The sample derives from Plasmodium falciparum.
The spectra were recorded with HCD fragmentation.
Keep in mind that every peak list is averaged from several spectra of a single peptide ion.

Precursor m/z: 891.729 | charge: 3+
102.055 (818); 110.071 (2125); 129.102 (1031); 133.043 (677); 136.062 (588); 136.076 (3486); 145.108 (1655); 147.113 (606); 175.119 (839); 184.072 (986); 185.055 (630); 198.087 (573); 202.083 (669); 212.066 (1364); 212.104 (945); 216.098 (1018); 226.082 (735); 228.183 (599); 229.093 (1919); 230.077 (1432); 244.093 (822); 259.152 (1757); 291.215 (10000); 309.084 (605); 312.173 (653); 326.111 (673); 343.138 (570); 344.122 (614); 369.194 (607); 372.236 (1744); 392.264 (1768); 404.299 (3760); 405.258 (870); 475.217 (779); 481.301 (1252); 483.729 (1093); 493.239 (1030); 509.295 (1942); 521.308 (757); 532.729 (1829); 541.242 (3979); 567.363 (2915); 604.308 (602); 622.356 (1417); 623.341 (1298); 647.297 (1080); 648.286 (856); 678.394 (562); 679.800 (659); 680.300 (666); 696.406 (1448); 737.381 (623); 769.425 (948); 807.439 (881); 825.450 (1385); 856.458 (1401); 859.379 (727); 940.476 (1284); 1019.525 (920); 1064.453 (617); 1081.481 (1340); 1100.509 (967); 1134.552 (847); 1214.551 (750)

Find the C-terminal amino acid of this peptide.
It is lysine (K).

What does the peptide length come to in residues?
Length: 19 residues.

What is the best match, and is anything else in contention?
[+144.1021]-NIHNNNDDYNTNC[+57.0215]DEEYIK[+144.1021] [0.99]

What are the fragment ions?
- 102.055: imm(E)
- 110.071: imm(H)
- 133.043: imm(C(cam))
- 136.076: imm(Y)
- 145.108: whole tag
- 198.087: int. NT-H2O
- 202.083: int. ND-CO
- 216.098: int. NT
- 229.093: int. NN
- 230.077: int. ND
- 259.152: b1
- 291.215: y1
- 312.173: b4++
- 343.138: int. NNN
- 344.122: int. NND
- 369.194: b5++
- 372.236: b2
- 404.299: y2
- 475.217: b7-NH3++
- 481.301: a3
- 483.729: b7++
- 509.295: b3
- 532.729: b8-NH3++
- 541.242: b8++
- 567.363: y3
- 623.341: b4
- 678.394: y4-H2O
- 679.800: b10++
- 680.300: b10++ isotope
- 696.406: y4
- 737.381: b5
- 807.439: y5-H2O
- 825.450: y5
- 940.476: y6
- 1064.453: b8-NH3
- 1081.481: b8
- 1100.509: y7
- 1214.551: y8

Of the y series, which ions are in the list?
y1, y2, y3, y4, y5, y6, y7 and y8.

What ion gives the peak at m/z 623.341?
m/z 623.341 is b4: the first 4 residues (NIHN), charge 1+.

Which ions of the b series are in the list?
b1, b2, b3, b4, b5, b7, b8 and b10.